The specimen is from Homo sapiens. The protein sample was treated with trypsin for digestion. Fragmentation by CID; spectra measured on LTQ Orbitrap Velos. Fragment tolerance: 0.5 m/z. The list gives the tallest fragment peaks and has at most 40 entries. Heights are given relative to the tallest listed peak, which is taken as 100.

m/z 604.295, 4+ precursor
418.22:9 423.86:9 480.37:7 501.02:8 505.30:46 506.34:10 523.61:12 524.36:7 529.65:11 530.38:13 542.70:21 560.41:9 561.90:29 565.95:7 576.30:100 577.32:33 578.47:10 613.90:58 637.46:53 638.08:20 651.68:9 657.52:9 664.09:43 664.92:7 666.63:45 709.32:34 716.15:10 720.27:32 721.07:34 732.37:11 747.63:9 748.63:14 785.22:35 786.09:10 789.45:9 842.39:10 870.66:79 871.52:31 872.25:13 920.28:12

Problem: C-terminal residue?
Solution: The residue is arginine (R).

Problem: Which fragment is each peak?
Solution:
y(3) +QDR: 418.22
y(4) +S: 505.30
y(5) +A: 576.30
y(7) +GV: 732.37
y(8) +G: 789.45
b(10)^2: 480.37
b(15)^2: 664.09
b(17)^2 +LE: 785.22
b(19)^3 +GG: 561.90
b(20)^2 +G: 870.66
b(21)^2 +V: 920.28
b(21)^3: 613.90
b(22)^3 +A: 637.46
b(24)^3 +SQ: 709.32
b(25)^3 +D: 747.63
b(16)^2 or y(23)^3: 720.27
b(9)-H2O or b(19)^2: 842.39
y(4)+i: 506.34
y(5)+i: 577.32

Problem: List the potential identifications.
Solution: AQGGHSQGHVVPGGGLEGGGVASQDR - high, 99%

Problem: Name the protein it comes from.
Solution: Scaffold attachment factor B2 (SAFB2, Q14151), residues 907 to 932.